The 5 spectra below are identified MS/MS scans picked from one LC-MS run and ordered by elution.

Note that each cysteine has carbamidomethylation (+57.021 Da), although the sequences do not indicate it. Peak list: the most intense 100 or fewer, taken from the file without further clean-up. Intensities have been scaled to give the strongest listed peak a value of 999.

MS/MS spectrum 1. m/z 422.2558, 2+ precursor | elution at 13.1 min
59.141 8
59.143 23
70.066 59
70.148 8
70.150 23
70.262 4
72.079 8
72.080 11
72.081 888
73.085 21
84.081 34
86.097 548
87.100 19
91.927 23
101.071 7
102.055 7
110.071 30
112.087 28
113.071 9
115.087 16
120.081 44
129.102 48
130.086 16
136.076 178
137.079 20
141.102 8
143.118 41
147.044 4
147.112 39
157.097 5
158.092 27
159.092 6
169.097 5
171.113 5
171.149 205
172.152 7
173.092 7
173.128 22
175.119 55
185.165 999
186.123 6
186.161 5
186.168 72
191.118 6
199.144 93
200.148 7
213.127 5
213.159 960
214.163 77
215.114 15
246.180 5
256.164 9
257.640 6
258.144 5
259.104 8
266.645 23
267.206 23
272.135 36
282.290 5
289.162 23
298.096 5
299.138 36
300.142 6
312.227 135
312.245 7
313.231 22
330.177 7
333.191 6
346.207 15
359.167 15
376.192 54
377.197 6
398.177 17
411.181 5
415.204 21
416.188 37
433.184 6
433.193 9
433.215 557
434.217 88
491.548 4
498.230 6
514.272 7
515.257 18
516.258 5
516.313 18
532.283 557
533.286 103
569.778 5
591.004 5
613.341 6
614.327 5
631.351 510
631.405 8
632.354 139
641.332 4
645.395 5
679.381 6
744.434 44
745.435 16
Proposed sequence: VLVVGSGGR
Confidence: high
PTMs: none
Mass error: -0.4 ppm
Residues whose order the peaks leave open: none
Peak identities:
y1	175.119
y3	289.162
y4	376.192
y5	433.215
y6	532.283
y6(2+)	266.645
y7	631.351
y8	744.434
b2	213.159
b3	312.227
y1-17	158.092
y2-17	215.114
y3-17	272.135
y4-17	359.167
y5-18	415.204
y5-17	416.188
y6-18	514.272
y6-17	515.257
y6-18(2+)	257.640
y7-18	613.341
y7-17	614.327
a2	185.165
int(VG-28)	129.102
int(VG)	157.097
int(VV-28)	171.149
int(VV)	199.144
int(VVG)	256.164
int(GSGG)	259.104
imm(V)	72.081
imm(L/I)	86.097
imm(R-17)	112.087
imm(V) iso1	73.085
imm(L/I) iso1	87.100
int(VV-28) iso1	172.152
a2 iso1	186.168
int(VV) iso1	200.148
b2 iso1	214.163
b3 iso1	313.231
y4 iso1	377.197
y5 iso1	434.217
y6-17 iso1	516.258
y6 iso1	533.286
y7 iso1	632.354
y8 iso1	745.435

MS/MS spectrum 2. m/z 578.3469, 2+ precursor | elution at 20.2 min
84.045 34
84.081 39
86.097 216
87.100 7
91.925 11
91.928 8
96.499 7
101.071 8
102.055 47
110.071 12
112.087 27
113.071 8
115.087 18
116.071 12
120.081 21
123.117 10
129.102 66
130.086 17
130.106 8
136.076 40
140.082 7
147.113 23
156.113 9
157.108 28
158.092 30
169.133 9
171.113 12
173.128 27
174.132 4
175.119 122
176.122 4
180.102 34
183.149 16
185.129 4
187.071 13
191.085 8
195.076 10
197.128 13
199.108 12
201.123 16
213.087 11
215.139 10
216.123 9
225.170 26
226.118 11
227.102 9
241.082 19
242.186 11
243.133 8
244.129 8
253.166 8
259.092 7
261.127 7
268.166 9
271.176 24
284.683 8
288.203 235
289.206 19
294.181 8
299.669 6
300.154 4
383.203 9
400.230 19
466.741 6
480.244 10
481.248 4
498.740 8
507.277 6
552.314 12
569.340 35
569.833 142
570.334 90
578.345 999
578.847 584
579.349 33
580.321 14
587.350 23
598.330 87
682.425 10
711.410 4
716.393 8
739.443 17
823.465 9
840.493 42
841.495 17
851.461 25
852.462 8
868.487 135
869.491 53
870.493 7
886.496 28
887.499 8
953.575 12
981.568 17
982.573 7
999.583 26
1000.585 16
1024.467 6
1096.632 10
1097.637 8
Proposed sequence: RLGLELGEIR
Confidence: high
PTMs: none
Mass error: +1.8 ppm
Residues whose order the peaks leave open: G3-L4
Peak identities:
y1	175.119
y2	288.203
y5	587.350
y5(2+)	294.181
y6	716.393
y8	886.496
y9	999.583
b5	569.340
b6	682.425
b7	739.443
b8	868.487
b9	981.568
y1-18	157.108
y1-17	158.092
y2-17	271.176
b2-17	253.166
b5-17	552.314
b8-17	851.461
a8	840.493
a9	953.575
precursor-17(2+)	569.833
precursor(2+)	578.345
int(LG)	171.113
int(GE)	187.071
int(LE-28)	215.139
int(LE)	243.133
int(GLE)	300.154
imm(E-18)	84.045
imm(L/I)	86.097
imm(E)	102.055
imm(R-17)	112.087
imm(L/I) iso1	87.100
y1 iso1	176.122
y2 iso1	289.206
precursor-17(2+) iso1	570.334
precursor(2+) iso1	578.847
precursor(2+) iso2	579.349
a8 iso1	841.495
b8-17 iso1	852.462
b8 iso1	869.491
b8 iso2	870.493
y8 iso1	887.499
b9 iso1	982.573
y9 iso1	1000.585

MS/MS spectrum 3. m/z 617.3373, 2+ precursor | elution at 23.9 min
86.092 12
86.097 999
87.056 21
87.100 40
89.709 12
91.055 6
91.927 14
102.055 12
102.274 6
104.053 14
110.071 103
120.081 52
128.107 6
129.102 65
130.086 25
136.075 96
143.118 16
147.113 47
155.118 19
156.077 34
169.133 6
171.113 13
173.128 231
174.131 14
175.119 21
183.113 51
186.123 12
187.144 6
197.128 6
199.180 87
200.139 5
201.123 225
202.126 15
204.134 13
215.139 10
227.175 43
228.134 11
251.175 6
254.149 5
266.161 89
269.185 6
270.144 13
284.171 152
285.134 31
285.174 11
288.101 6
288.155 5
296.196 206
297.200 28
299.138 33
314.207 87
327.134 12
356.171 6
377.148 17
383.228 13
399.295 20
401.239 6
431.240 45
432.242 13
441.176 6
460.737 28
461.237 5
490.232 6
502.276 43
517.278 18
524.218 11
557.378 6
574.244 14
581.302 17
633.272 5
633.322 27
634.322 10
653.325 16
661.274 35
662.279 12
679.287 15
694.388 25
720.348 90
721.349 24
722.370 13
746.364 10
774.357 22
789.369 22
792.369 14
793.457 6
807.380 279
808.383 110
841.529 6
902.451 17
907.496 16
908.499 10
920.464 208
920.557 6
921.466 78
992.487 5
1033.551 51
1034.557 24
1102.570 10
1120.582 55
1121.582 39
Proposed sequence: ISILSSMAFHK
Confidence: high
PTMs: none
Mass error: +1.1 ppm
Residues whose order the peaks leave open: none
Peak identities:
y1	147.113
y2	284.171
y3	431.240
y4	502.276
y5	633.322
y6	720.348
y7	807.380
y8	920.464
y8(2+)	460.737
y9	1033.551
y9(2+)	517.278
y10	1120.582
b2	201.123
b3	314.207
y1-18	129.102
y1-17	130.086
y2-18	266.161
y7-18	789.369
y8-18	902.451
y10-18	1102.570
b2-18	183.113
b3-18	296.196
a2	173.128
int(IL-28)	199.180
int(IL)	227.175
int(LSS-18)	270.144
int(FH)	285.134
int(LSS)	288.155
int(AFH)	356.171
int(SSMA)	377.148
int(SILS)	401.239
imm(L/I)	86.097
imm(M)	104.053
imm(H)	110.071
imm(F)	120.081
imm(L/I) iso1	87.100
a2 iso1	174.131
b2 iso1	202.126
y2 iso1	285.174
b3-18 iso1	297.200
y3 iso1	432.242
y8(2+) iso1	461.237
y5 iso1	634.322
y6 iso1	721.349
y7 iso1	808.383
y8 iso1	921.466
y9 iso1	1034.557
y10 iso1	1121.582

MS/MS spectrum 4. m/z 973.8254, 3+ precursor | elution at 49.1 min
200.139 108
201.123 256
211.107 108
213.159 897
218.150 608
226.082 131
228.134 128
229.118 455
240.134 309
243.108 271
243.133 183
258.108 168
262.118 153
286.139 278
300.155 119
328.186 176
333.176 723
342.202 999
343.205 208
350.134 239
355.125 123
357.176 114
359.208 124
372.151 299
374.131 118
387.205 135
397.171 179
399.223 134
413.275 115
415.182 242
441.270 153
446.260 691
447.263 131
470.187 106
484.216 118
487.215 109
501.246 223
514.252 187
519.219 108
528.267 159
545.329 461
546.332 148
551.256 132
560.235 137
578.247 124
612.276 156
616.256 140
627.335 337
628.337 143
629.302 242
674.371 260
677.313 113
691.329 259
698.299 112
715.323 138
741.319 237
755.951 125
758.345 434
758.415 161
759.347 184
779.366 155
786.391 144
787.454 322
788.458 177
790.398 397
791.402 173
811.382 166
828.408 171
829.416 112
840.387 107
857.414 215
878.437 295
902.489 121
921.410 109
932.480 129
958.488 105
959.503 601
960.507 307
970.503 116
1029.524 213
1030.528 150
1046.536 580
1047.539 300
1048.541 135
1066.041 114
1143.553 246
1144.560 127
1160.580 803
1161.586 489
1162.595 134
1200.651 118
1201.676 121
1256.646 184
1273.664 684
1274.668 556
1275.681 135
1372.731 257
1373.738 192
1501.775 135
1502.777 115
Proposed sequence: IVEVGEYPAAFNQEVLNSGDLEVIDAK
Confidence: high
PTMs: none
Mass error: -0.2 ppm
Residues whose order the peaks leave open: I1-V2, G5-E6, P8-A9, F11-Q13, A26-K27
Peak identities:
y2	218.150
y3	333.176
y4	446.260
y5	545.329
y6	674.371
y7	787.454
y8	902.489
y9	959.503
y10	1046.536
y11	1160.580
y12	1273.664
y13	1372.731
y14	1501.775
b2	213.159
b3	342.202
b4	441.270
b6	627.335
b7	790.398
b9	958.488
b10	1029.524
y2-18	200.139
y2-17	201.123
y11-17	1143.553
y12-17	1256.646
a4	413.275
int(VE-18)	211.107
int(LN)	228.134
int(VE)	229.118
int(PAA)	240.134
int(NQ)	243.108
int(LE)	243.133
int(QE)	258.108
int(FN)	262.118
int(EVG)	286.139
int(IDA)	300.155
int(VEV)	328.186
int(GEY)	350.134
int(QEV)	357.176
int(NQE)	372.151
int(NSGD)	374.131
int(PAAF)	387.205
int(VIDA)	399.223
int(EVGE)	415.182
int(PAAFN)	501.246
int(FNQE)	519.219
int(PAAFNQ)	629.302
b3 iso1	343.205
y4 iso1	447.263
y5 iso1	546.332
b6 iso1	628.337
y7 iso1	788.458
b7 iso1	791.402
y9 iso1	960.507
b10 iso1	1030.528
y10 iso1	1047.539
y10 iso2	1048.541
y11-17 iso1	1144.560
y11 iso1	1161.586
y11 iso2	1162.595
y12 iso1	1274.668
y12 iso2	1275.681
y13 iso1	1373.738
y14 iso1	1502.777

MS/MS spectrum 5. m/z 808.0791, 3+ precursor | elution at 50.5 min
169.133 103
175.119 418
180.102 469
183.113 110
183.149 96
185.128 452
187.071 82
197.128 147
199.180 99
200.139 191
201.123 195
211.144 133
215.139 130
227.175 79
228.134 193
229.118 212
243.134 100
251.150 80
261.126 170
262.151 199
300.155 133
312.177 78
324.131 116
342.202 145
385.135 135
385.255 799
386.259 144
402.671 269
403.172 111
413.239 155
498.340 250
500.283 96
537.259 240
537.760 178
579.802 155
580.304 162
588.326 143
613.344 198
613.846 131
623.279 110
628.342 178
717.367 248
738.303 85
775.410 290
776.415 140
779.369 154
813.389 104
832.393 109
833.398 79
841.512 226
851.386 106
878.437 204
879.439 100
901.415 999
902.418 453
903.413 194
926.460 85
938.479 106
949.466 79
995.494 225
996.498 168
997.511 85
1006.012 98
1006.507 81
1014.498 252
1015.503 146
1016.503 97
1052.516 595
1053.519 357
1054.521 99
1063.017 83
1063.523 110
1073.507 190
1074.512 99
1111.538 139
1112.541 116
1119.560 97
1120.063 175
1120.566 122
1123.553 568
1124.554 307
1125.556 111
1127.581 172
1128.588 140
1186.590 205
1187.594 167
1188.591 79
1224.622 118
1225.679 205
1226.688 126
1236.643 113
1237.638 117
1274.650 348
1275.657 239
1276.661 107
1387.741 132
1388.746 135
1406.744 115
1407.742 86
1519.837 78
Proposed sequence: IM[Oxidation]YDGAHVLGLIAGGYFQDPLR
Confidence: high
PTMs: oxidation on M2
Mass error: +0.2 ppm
Residues whose order the peaks leave open: I1-M2, Y3-H7, P20-L21
Peak identities:
y1	175.119
y3	385.255
y4	500.283
y5	628.342
y6	775.410
y7	938.479
y8	995.494
y9	1052.516
y10	1123.553
y11	1236.643
y13	1406.744
y14	1519.837
b2	261.126
b7(2+)	402.671
b10	1073.507
b10(2+)	537.259
b11	1186.590
b2-64	197.128
y3 iso1	386.259
b7(2+) iso1	403.172
b10(2+) iso1	537.760
y6 iso1	776.415
y8 iso1	996.498
y9 iso1	1053.519
y9 iso2	1054.521
b10 iso1	1074.512
y10 iso1	1124.554
y10 iso2	1125.556
b11 iso1	1187.594
b11 iso2	1188.591
y11 iso1	1237.638
y13 iso1	1407.742

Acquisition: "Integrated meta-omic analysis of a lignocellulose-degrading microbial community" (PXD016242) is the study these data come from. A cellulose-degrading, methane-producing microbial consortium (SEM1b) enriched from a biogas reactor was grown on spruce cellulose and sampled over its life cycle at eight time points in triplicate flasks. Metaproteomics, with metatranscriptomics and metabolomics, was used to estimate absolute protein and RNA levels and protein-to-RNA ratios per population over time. Cells separated from substrate by centrifugation, bead-beating lysis, SDS-PAGE with each lane cut into 16 slices, in-gel trypsin digestion, C18 desalting; nanoLC-MS/MS on Q Exactive, 90 min gradient, data-dependent top-10, label-free quantification. Recorded for this sample: organism: SEM1b microbial consortium (Ruminiclostridium thermocellum, Coprothermobacter proteolyticus, Methanothermobacter thermautotrophicus and others); material: cells from culture; medium: spruce cellulose medium; time: 13 h. Protein cleavage by trypsin. Instrument: Q Exactive (fragmentation by HCD).